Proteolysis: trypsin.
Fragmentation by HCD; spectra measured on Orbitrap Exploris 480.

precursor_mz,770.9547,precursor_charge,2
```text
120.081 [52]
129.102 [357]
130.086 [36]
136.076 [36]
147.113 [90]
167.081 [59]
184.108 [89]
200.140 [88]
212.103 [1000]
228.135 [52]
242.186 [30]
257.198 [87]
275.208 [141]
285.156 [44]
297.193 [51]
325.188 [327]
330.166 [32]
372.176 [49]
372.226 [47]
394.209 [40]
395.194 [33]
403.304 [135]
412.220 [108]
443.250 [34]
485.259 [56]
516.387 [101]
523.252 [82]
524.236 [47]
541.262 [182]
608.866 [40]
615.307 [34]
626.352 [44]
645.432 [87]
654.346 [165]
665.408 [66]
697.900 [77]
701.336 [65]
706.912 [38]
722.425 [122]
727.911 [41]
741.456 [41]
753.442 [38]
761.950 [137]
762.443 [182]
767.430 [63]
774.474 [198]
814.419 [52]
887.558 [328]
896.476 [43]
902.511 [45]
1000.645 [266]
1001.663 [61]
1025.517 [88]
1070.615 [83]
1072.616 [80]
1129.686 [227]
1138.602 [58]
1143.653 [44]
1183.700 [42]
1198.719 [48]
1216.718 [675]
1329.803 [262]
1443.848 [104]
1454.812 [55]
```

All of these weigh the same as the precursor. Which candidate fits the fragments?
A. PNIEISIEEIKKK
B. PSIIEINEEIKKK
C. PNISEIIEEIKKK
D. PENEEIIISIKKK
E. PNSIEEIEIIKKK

Candidate C. Counting the matched b and y ions gives 21 for A, 13 for B, 25 for C, 9 for D and 16 for E.

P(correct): 99%
Annotated peaks: y(1)-H2O at 129.102; y(1)-NH3 at 130.086; y(1) at 147.113; a(2) at 184.108; int NI-CO at 200.140; b(2) at 212.103; int NI at 228.135; int IK at 242.186; y(2)-H2O at 257.198; y(2) at 275.208; a(3) at 297.193; b(3) at 325.188; int ISE at 330.166; int IEE at 372.176; b(4)-H2O at 394.209; b(4)-NH3 at 395.194; y(3) at 403.304; b(4) at 412.220; int ISEI at 443.250; int EIIE at 485.259; y(4) at 516.387; b(5)-H2O at 523.252; b(5)-NH3 at 524.236; b(5) at 541.262; y(10)^2 at 608.866; a(6) at 626.352; y(5) at 645.432; b(6) at 654.346; y(11)^2 at 665.408; b(12)^2 at 697.900; y(12)^2 at 722.425; p-H2O^2 at 761.950; p-NH3^2 at 762.443; b(7) at 767.430; y(6) at 774.474; y(7) at 887.558; b(8) at 896.476; y(8) at 1000.645; b(9) at 1025.517; y(9) at 1129.686; b(10) at 1138.602; y(10) at 1216.718; y(11) at 1329.803; y(12) at 1443.848